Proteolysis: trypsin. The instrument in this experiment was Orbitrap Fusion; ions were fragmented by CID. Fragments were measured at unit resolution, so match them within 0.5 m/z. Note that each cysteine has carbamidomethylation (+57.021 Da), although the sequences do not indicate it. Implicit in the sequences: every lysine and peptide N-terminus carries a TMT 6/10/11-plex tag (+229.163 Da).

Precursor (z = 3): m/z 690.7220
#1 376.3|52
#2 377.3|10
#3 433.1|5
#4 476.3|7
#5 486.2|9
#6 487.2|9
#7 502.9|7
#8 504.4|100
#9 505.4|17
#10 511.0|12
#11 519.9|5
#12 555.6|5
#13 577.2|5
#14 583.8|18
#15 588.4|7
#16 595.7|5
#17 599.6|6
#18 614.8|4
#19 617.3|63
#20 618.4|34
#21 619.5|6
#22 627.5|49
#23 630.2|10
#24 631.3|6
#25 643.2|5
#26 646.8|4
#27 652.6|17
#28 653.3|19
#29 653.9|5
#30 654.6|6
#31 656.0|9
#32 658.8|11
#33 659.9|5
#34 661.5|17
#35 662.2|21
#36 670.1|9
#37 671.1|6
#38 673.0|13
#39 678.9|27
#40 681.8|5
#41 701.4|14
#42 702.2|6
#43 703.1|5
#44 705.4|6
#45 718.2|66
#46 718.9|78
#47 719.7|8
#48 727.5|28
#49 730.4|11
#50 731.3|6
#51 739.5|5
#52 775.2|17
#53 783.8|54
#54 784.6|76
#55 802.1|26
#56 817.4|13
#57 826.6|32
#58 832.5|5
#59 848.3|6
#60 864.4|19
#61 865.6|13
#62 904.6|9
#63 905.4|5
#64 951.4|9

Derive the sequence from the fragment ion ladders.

The precursor sits at m/z 690.7220 with charge 3+, so the neutral mass is 2069.144 Da.

The y ladder begins at 19.018 (water plus a proton) and is read from the C-terminus:
y1 376.3: +357.3 = K(+229.16)
y2 504.4: +128.1 = Q
y3 617.3: +112.9 = L/I
y4 730.4: +113.1 = L/I
y5 817.4: +87.0 = S
y6 904.6: +87.2 = S
Final y -> MH+: 1165.6 = residues not identified by this step

b fragments, read from the N-terminus, starting with one proton (1.007):
b ion 588.4: +587.4 = residues not identified by this step
b ion 701.4: +113.0 = L/I
b ion 864.4: +163.0 = Y
b ion 951.4: +87.0 = S

The complement of y 904.6 lies 215.2 from b 951.4: tentatively N + T, or Q + S, order unknown

These steps get as far as <587.4>LYS<215.2>SSLLQK, leaving the gaps open. Any L could be I.

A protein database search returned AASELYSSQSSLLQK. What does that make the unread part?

587.4 Da is [+229.1629]-AASE, whose residues add up to 587.312.
215.2 Da is SQ, whose residues add up to 215.091.
Calculated mass 2069.141 Da; observed 2069.144 Da.

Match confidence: high, 99%
Fragment matches: {"y_1+": 376.3, "y_1+ isotope": 377.3, "b_7++": 476.3, "y_2+": 504.4, "y_2+ isotope": 505.4, "b_8-H2O++": 511.0, "b_8++": 519.9, "b_9++": 583.8, "b_4+": 588.4, "y_3+": 617.3, "b_10++": 627.5, "b_5+": 701.4, "b_5+ isotope": 702.2, "b_12-H2O++": 718.2, "b_12++": 727.5, "y_4+": 730.4, "y_4+ isotope": 731.3, "b_13++": 783.8, "y_5+": 817.4, "b_6+": 864.4, "b_6+ isotope": 865.6, "y_6+": 904.6, "y_6+ isotope": 905.4, "b_7+": 951.4}